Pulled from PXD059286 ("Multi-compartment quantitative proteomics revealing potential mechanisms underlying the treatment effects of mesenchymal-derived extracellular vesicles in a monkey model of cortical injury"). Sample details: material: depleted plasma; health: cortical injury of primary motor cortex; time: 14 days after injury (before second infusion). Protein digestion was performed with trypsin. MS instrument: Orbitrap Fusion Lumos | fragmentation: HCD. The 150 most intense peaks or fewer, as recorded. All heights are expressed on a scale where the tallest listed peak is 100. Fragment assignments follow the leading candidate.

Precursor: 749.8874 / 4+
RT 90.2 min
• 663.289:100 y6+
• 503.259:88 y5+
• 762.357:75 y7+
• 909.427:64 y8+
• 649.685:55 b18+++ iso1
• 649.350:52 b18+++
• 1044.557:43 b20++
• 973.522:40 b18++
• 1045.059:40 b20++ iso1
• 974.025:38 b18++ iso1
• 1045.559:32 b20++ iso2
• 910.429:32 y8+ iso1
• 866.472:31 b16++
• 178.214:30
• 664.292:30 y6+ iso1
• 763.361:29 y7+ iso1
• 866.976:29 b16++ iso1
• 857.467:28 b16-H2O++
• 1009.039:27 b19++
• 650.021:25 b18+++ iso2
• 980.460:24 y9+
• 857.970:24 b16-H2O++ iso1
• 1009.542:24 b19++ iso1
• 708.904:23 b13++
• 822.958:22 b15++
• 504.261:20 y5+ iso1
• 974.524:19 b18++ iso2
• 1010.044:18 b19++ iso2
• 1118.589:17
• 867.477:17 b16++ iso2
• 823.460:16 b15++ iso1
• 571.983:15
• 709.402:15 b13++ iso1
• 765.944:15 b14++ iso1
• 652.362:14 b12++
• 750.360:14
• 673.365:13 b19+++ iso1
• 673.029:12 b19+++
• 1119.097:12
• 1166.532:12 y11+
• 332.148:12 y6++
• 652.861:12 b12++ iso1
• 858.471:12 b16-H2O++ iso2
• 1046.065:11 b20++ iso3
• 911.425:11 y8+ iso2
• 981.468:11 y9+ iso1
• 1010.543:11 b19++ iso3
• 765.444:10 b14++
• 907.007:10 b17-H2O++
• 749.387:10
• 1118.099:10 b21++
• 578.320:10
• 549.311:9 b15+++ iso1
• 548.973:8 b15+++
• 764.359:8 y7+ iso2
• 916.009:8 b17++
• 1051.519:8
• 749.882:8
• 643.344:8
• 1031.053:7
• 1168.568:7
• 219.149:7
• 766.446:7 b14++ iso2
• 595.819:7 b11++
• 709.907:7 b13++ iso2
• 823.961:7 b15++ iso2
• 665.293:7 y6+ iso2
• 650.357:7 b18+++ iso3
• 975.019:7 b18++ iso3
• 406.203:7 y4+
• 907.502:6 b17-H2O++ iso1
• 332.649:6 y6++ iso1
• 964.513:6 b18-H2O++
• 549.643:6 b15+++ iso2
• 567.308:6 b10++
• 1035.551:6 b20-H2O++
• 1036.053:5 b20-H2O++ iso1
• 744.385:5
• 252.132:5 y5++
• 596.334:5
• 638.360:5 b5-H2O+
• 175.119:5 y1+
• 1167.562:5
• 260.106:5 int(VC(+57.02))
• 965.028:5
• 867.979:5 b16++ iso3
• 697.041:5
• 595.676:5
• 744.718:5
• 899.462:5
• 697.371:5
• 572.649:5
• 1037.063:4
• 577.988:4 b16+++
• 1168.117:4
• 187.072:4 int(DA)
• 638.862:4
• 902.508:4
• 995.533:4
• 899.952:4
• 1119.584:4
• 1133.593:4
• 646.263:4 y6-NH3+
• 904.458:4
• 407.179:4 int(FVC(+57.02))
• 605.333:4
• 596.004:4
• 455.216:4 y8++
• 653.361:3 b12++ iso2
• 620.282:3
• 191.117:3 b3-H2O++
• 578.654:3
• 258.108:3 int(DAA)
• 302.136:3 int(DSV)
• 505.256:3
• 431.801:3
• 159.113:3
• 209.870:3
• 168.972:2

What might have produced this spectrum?
1. RLEKEVGSPHGIILDSVDAAFVC(+57.02)PGSSR (high)

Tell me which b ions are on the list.
b10, b11, b12, b13, b14, b15, b16, b17, b18, b19, b20 and b21.

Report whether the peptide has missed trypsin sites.
missed=2; after R1 and K4.

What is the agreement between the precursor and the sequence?
Theoretical m/z 749.8869; mass error +0.6 ppm.